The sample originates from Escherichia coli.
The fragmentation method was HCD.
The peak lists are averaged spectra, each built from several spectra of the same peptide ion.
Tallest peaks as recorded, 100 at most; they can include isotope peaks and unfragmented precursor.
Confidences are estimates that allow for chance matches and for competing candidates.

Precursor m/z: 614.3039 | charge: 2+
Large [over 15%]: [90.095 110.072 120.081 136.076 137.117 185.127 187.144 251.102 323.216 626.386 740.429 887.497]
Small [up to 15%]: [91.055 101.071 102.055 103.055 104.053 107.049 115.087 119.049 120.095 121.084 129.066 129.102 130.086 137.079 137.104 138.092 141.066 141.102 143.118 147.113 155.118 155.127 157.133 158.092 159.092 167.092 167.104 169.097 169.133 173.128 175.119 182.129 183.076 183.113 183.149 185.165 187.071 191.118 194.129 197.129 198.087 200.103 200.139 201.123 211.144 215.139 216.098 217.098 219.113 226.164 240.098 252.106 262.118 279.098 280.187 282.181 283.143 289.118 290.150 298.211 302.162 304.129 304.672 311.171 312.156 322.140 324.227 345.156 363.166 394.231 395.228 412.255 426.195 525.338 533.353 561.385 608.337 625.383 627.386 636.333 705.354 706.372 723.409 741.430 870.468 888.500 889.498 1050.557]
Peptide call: AN[Deamidated]YFN[Deamidated]TLNLR [tentative]; AN[Deamidated]YFNTLN[Deamidated]LR [doubtful]
Assigned peaks (top candidate): 175.119 y1, 187.071 b2, 158.092 y1-NH3, 322.140 a3, 120.081 imm(F), 136.076 imm(Y), 121.084 imm(F) iso1, 137.079 imm(Y) iso1